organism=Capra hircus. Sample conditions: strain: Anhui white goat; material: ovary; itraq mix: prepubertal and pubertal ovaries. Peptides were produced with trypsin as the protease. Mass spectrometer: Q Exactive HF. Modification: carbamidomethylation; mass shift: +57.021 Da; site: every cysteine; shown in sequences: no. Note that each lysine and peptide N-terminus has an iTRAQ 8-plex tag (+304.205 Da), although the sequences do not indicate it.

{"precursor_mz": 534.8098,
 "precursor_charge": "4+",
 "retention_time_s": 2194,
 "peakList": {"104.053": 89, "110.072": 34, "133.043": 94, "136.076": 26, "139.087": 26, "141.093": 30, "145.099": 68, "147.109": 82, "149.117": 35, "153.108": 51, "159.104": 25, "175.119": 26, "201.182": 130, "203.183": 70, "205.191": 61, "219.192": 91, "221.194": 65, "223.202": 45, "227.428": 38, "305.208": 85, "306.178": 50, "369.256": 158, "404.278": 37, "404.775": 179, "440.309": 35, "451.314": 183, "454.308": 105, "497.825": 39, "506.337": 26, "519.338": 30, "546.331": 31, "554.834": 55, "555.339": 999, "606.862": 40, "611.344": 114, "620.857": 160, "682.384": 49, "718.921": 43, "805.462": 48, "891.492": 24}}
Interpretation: KAVSDMLTACK
Confidence: 0.99
Elemental formula: C71[13C]21H162N23[15N]3O26S2; Bonds covered: 9 of 10; Precursor neutral mass: 2135.210 Da
Interpreted peaks: 451.314 y_1 | 611.344 y_2 | 306.178 y_2²⁺ | 682.384 y_3 | 369.256 b_1²⁺ | 404.775 b_2²⁺ | 454.308 b_3²⁺ | 497.825 b_4²⁺ | 555.339 b_5²⁺ | 620.857 b_6²⁺ | 546.331 b_5-H2O²⁺ | 718.921 b_8-H2O²⁺ | 104.053 immonium M | 133.043 immonium C(cam) | 305.208 intact tag